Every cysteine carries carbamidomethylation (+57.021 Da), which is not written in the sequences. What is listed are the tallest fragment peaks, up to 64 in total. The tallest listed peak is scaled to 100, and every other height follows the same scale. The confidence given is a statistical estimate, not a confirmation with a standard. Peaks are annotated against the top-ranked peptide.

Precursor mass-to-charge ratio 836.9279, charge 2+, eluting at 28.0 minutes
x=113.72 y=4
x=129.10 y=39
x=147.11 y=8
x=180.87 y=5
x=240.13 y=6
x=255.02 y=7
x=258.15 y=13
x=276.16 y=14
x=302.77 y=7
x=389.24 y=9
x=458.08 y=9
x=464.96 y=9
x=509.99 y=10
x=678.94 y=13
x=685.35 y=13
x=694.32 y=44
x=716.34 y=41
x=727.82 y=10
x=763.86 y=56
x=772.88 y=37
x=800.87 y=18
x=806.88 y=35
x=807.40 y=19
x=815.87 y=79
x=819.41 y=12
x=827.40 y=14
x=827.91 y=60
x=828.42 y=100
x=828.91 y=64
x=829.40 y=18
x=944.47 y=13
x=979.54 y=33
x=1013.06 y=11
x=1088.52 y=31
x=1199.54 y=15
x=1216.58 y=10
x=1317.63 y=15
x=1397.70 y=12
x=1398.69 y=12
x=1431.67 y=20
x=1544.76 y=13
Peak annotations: 147.11 y1 +K; 276.16 y2 +E; 389.24 y3 +I; 1216.58 y11; 1317.63 y12 +T; 1431.67 y13 +N; 716.34 y13^2+; 1544.76 y14 +L; 772.88 y14^2+; 1397.70 b13; 763.86 b14^2+ +E; 129.10 y1-H2O; 258.15 y2-H2O; 1199.54 y11-NH3; 827.91 precursor-H2O^2+; 828.42 precursor-NH3^2+; 1398.69 b13 isotope
Possible sequences:
* KLNTQ[Deamidated]GSHLGSCIEK, 99%
PTMs: deamidation on Q5
Chemical formula: C69H117N21O25S
Share of listed intensity explained: 49%
Taxon: Homo sapiens
Order not shown by the fragments: Q5-C12

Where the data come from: The sample was sourced from Homo sapiens. The proteins were cleaved with trypsin. Acquired with HCD fragmentation.